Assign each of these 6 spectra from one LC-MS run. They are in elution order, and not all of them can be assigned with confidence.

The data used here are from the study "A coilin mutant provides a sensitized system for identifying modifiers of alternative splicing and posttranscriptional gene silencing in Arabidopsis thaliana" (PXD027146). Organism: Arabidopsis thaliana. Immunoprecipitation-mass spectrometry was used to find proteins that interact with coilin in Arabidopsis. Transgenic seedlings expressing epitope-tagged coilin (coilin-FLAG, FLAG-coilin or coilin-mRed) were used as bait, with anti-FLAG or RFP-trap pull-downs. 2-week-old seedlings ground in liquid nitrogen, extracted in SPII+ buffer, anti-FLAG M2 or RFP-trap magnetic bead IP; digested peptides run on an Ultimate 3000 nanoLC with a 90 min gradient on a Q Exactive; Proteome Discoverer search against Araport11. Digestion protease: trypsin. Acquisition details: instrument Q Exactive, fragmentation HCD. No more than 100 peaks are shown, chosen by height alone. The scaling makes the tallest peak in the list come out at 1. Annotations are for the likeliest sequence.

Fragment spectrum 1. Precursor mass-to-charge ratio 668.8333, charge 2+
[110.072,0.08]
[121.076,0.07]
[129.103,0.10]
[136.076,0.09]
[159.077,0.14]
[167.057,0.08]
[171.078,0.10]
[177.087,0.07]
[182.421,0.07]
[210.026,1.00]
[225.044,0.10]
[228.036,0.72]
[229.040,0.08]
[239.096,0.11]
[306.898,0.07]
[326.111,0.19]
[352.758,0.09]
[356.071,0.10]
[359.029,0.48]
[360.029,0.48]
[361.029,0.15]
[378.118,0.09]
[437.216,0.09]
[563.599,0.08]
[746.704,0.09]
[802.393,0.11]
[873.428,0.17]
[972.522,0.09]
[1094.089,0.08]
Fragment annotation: y2+ at 177.09, b7+ at 802.39, b8+ at 873.43, b8++ at 437.22, y2-H2O+ at 159.08
ID: DKETTQVAVTSAS, probability 0.80

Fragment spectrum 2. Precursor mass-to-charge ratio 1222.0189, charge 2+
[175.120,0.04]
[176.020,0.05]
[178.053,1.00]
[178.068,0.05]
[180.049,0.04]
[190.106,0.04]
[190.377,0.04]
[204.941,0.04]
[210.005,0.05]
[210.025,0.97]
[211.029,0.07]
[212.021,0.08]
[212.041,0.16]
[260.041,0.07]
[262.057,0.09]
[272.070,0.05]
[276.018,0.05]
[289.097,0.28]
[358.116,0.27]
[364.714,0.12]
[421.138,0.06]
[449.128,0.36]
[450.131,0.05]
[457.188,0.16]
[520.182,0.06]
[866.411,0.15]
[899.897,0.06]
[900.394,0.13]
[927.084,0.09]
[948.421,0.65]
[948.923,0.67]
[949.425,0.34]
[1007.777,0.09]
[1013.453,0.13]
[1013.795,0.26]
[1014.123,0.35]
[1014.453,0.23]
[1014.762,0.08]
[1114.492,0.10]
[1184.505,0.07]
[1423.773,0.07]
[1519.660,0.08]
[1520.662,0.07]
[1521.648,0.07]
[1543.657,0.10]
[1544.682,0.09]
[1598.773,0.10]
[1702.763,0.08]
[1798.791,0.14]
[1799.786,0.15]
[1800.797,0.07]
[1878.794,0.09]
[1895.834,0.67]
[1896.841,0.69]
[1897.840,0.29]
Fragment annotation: y1+ at 175.12, y7+ at 866.41, y10+ at 1184.51, y14+ at 1543.66, y17+ at 1798.79, y17++ at 899.90, y18+ at 1895.83, y18++ at 948.42, b2+ at 289.10, b3+ at 449.13, y18-NH3+ at 1878.79, b2-NH3+ at 272.07, a3+ at 421.14, b3+ M+1 at 450.13, y18++ M+1 at 948.92, y18++ M+2 at 949.43, y17+ M+1 at 1799.79, y17+ M+2 at 1800.80, y18+ M+1 at 1896.84, y18+ M+2 at 1897.84
ID: C[Carbamidomethyl]QC[Carbamidomethyl]VPPGTSGNTASC[Carbamidomethyl]PC[Carbamidomethyl]YASIR, probability 0.90
Molecular formula: C97H155N31O35S4
Calculated mass: 2442.0185 Da

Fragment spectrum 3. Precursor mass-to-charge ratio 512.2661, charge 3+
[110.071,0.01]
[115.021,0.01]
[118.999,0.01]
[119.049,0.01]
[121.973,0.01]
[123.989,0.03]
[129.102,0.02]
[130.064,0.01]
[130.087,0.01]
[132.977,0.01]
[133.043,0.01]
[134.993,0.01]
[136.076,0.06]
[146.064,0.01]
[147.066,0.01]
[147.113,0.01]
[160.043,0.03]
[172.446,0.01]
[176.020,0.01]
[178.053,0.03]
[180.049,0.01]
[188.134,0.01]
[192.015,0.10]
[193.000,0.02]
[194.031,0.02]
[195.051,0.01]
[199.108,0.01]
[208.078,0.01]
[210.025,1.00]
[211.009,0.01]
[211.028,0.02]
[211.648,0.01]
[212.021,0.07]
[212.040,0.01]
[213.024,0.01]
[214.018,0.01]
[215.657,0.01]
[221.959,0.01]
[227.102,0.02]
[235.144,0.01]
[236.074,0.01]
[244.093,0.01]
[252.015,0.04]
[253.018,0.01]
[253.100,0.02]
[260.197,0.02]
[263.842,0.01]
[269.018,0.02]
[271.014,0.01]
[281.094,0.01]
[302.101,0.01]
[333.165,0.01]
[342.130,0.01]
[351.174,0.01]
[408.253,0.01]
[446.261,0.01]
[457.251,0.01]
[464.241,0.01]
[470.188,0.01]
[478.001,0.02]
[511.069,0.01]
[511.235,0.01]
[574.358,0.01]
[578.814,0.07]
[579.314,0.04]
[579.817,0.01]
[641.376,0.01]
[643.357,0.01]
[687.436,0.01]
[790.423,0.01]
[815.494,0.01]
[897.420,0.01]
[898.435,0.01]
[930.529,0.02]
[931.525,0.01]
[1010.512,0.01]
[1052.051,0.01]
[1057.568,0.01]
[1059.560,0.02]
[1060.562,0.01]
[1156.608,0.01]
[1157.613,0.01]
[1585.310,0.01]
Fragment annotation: y1+ at 147.11, y2+ at 260.20, y5+ at 574.36, y6+ at 687.44, y7+ at 815.49, y7++ at 408.25, y1-H2O+ at 129.10, y1-NH3+ at 130.09
ID: DDDFARQIGEKLK, probability 0.70

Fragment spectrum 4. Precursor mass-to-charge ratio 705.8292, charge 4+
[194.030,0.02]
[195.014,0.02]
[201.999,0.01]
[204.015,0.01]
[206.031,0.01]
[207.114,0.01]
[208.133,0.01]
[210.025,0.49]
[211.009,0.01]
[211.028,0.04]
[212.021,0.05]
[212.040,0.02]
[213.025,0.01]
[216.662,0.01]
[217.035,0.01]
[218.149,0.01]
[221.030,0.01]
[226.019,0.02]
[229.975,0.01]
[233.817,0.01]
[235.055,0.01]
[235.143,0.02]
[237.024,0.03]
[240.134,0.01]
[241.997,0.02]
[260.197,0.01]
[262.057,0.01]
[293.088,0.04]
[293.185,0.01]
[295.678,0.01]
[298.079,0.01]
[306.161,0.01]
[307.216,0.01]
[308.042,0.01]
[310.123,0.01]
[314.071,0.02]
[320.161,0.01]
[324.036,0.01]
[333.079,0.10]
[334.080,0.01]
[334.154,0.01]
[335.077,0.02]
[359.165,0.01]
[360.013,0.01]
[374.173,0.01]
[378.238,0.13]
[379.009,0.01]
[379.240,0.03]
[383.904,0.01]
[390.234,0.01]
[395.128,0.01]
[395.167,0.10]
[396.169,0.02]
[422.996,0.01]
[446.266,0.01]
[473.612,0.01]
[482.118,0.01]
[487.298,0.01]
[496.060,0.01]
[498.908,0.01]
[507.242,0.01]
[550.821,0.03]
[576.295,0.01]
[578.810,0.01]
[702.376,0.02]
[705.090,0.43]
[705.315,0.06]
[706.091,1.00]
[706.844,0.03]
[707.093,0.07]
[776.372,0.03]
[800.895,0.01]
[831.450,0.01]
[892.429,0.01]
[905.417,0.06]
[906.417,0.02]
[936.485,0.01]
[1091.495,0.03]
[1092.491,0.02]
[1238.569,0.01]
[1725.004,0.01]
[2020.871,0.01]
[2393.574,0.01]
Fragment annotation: none
ID: unknown

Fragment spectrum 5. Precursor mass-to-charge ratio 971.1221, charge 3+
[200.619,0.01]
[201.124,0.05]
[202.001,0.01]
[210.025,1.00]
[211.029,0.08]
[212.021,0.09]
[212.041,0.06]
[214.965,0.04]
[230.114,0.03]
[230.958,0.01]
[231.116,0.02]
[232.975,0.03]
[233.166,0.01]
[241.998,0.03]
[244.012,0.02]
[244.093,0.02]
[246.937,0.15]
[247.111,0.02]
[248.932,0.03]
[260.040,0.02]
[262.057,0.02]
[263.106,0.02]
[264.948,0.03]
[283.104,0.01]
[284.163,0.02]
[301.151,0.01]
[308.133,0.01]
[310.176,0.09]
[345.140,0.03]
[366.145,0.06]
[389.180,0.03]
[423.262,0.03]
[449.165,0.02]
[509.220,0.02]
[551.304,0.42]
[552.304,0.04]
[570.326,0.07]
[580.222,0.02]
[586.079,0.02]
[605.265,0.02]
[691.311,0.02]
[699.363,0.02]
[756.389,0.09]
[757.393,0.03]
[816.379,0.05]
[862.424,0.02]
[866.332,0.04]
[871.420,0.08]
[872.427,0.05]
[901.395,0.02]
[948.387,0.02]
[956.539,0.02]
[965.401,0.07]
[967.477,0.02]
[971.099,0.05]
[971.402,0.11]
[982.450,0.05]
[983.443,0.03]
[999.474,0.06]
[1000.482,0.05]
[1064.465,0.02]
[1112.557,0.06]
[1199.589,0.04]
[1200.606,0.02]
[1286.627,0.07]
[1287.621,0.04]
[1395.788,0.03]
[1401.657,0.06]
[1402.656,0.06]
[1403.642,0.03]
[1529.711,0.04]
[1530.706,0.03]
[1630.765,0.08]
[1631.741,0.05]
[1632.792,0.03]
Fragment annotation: none
ID: unidentified

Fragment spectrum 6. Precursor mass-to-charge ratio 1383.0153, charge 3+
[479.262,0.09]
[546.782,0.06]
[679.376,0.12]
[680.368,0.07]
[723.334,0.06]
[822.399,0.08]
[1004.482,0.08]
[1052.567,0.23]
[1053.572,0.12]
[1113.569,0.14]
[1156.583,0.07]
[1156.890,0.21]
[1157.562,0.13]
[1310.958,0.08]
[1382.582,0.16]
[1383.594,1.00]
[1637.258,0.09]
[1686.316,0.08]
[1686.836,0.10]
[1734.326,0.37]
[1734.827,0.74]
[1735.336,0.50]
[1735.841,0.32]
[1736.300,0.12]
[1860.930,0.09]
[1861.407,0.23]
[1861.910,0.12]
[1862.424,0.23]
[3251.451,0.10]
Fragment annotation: none
ID: no peptide assigned